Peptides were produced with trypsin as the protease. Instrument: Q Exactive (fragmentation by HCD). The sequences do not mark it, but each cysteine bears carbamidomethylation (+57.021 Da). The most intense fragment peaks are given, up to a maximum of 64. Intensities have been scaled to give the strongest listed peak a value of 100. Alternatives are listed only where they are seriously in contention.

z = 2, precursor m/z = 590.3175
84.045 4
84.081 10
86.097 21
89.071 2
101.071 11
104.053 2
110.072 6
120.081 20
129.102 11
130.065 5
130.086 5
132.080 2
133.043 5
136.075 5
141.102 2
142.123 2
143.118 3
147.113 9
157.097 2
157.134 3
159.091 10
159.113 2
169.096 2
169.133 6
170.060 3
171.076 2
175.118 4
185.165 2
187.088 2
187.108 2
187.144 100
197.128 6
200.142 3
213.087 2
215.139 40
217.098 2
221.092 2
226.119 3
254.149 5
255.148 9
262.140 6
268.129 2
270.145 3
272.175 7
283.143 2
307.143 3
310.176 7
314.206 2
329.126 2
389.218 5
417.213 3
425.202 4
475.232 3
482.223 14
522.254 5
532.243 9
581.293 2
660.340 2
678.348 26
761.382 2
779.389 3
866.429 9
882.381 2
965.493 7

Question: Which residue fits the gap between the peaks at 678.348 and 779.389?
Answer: A residue mass of 101.048, that of threonine (T), matches the observed gap of 101.041.

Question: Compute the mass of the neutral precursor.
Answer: 1178.620 Da; that is (m/z − 1.00728) times 2.

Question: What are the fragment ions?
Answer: [(84.08, "immonium K-NH3"), (86.10, "immonium L/I"), (129.10, "y_1-H2O"), (130.09, "y_1-NH3"), (136.08, "immonium Y"), (147.11, "y_1"), (157.10, "VG internal"), (159.11, "VS-CO internal"), (169.10, "VS-H2O internal"), (187.11, "VS internal"), (187.14, "a_2"), (197.13, "b_2-H2O"), (215.14, "b_2"), (221.09, "GY internal"), (254.15, "PVG internal"), (262.14, "y_2"), (314.21, "b_3"), (417.21, "PVGY internal"), (425.20, "y_3"), (482.22, "y_4"), (532.24, "PVGYD internal"), (581.29, "y_5"), (660.34, "y_6-H2O"), (678.35, "y_6"), (761.38, "y_7-H2O"), (779.39, "y_7"), (866.43, "y_8"), (965.49, "y_9")]

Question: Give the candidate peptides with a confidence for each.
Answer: TLVSTPVGYDK (0.99)

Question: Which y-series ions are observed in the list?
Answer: y1, y2, y3, y4, y5, y6, y7, y8 and y9.

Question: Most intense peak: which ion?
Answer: Ion: a_2. m/z: 187.144. Corresponds to the first 2 residues (TL), charge 1+, minus CO.

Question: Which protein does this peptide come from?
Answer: Beta-microseminoprotein (MSMB, P08118), residues 71 to 81.